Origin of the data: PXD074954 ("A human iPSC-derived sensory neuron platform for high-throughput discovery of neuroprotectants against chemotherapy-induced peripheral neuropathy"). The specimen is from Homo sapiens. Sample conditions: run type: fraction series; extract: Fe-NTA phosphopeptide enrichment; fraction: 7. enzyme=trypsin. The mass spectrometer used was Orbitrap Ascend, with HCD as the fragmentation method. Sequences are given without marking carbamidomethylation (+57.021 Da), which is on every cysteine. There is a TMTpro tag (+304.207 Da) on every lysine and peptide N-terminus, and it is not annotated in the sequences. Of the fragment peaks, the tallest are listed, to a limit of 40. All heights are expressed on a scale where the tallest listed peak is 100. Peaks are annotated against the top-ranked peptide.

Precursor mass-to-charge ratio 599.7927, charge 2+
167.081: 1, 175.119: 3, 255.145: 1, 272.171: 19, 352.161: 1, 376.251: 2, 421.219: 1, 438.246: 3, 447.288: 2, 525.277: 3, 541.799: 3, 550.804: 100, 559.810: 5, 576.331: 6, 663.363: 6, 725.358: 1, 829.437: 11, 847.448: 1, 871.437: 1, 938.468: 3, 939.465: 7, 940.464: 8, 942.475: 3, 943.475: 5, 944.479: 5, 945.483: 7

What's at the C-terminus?
R, that is, arginine.

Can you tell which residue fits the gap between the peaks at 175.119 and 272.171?
The spacing comes out at 97.052. That corresponds to proline (P), residue mass 97.053.

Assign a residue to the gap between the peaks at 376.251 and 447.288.
Here the gap is 71.037, a match for alanine (A) with its residue mass of 71.037.

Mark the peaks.
175.12	y1 +R
272.17	y2 +P
376.25	b1 +A
447.29	b2 +A
576.33	b3 +E
663.36	b4 +S
255.15	y2-NH3
438.25	y4-H3PO4
525.28	y5-H3PO4
725.36	y7-H3PO4
829.44	b6-H3PO4
550.80	precursor-H3PO4²⁺

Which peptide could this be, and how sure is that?
AAESPS(ph)PR
Estimated probability: 98%
Close rivals: nothing close

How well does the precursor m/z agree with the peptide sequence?
Compared with the calculated m/z (599.7931), the error amounts to -0.6 ppm.

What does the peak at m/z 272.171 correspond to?
m/z 272.171 is labelled y2, which refers to the last 2 residues (PR), charge 1+.

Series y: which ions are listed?
y1 and y2.